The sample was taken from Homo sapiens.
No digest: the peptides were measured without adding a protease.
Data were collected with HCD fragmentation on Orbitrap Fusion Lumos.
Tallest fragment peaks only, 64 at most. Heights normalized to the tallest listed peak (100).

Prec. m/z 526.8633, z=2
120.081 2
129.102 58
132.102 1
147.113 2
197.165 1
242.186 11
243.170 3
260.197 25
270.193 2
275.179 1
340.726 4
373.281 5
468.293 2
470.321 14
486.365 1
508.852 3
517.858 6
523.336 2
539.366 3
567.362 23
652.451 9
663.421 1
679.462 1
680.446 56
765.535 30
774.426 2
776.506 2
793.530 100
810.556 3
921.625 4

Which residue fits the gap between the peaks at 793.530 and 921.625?
Here the gap is 128.095, a match for lysine (K) with its residue mass of 128.095.

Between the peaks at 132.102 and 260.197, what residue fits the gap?
They sit 128.095 apart, and that matches lysine (K) (residue mass 128.095).

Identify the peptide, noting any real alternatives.
#1 RLPTVLLKL: 99%

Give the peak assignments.
132.102 y(1) | 260.197 y(2) | 373.281 y(3) | 486.365 y(4) | 270.193 b(2) | 468.293 b(4) | 567.362 b(5) | 680.446 b(6) | 340.726 b(6)^2 | 793.530 b(7) | 921.625 b(8) | 242.186 y(2)-18 | 243.170 y(2)-17 | 275.179 b(5)-18^2 | 663.421 b(6)-17 | 776.506 b(7)-17 | 539.366 a(5) | 652.451 a(6) | 765.535 a(7) | 517.858 p-18^2

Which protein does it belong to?
U3 small nucleolar ribonucleoprotein protein IMP3 (IMP3, Q9NV31), residues 110 to 118.